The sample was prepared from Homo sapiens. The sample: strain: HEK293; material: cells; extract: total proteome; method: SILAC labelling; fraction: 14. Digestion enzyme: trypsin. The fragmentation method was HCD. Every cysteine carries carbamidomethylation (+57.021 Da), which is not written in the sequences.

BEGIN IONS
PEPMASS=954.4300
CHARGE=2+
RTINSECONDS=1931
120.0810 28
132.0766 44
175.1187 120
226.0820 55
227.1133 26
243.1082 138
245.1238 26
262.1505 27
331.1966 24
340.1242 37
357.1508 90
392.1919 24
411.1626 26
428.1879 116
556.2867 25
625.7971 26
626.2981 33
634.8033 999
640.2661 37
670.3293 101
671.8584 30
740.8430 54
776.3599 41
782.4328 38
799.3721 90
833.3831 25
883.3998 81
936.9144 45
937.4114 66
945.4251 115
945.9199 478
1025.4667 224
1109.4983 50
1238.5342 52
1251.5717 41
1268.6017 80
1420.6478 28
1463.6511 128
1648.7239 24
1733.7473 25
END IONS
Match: NQNAPDSRPEENFFSR
Certainty: high
Monoisotopic mass: 1906.8558 Da
Share of listed intensity explained: 92%
Source protein: Regulator of nonsense transcripts 2 (UPF2, Q9HAU5)
Position in protein: 148-163
Observed mass: 1906.845 Da
Order not shown by the fragments: N1-Q2, P5-D6, S7-R8, P9-E10
Fragment annotation:
175.1187 y1
262.1505 y2
556.2867 y4
670.3293 y5
799.3721 y6
1025.4667 y8
1268.6017 y10
634.8033 y10^2
740.8430 y12^2
776.3599 y13^2
833.3831 y14^2
243.1082 b2
357.1508 b3
428.1879 b4
640.2661 b6
883.3998 b8
1109.4983 b10
1238.5342 b11
1733.7473 b15
245.1238 y2-NH3
392.1919 y3-NH3
1251.5717 y10-NH3
625.7971 y10-H2O^2
1463.6511 y12-NH3
1648.7239 y14-NH3
226.0820 b2-NH3
340.1242 b3-NH3
411.1626 b4-NH3
945.4251 prec-H2O^2
945.9199 prec-NH3^2
120.0810 F immonium
626.2981 y10-H2O^2 isotope